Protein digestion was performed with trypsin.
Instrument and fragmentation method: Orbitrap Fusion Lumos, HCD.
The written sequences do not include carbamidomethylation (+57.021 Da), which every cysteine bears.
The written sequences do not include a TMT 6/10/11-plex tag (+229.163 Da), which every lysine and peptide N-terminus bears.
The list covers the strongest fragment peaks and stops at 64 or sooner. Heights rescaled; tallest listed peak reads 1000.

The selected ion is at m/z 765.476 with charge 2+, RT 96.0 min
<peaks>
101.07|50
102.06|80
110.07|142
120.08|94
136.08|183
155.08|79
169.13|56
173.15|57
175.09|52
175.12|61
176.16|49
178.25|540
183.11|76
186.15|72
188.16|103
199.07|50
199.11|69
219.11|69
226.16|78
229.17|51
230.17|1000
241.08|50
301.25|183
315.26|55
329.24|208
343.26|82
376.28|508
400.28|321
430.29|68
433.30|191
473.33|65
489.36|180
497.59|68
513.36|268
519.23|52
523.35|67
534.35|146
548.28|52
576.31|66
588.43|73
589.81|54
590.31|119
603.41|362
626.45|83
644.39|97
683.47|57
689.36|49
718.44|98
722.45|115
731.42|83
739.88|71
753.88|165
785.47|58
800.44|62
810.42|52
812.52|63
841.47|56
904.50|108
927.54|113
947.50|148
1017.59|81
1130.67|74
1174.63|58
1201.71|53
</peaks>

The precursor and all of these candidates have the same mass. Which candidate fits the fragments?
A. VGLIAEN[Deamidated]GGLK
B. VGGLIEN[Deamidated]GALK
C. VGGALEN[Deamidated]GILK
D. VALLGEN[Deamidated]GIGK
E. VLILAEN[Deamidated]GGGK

Choice D (VALLGEN[Deamidated]GIGK). For the b and y ions, the match counts are 9 for A, 4 for B, 4 for C, 15 for D and 4 for E.

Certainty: 99%
Matched peaks: {"376.28": "y1", "433.30": "y2", "603.41": "y4", "718.44": "y5", "904.50": "y7", "1017.59": "y8", "1130.67": "y9", "1201.71": "y10", "329.24": "b1", "400.28": "b2", "513.36": "b3", "626.45": "b4", "683.47": "b5", "812.52": "b6", "927.54": "b7", "301.25": "a1", "102.06": "imm. E", "230.17": "whole tag"}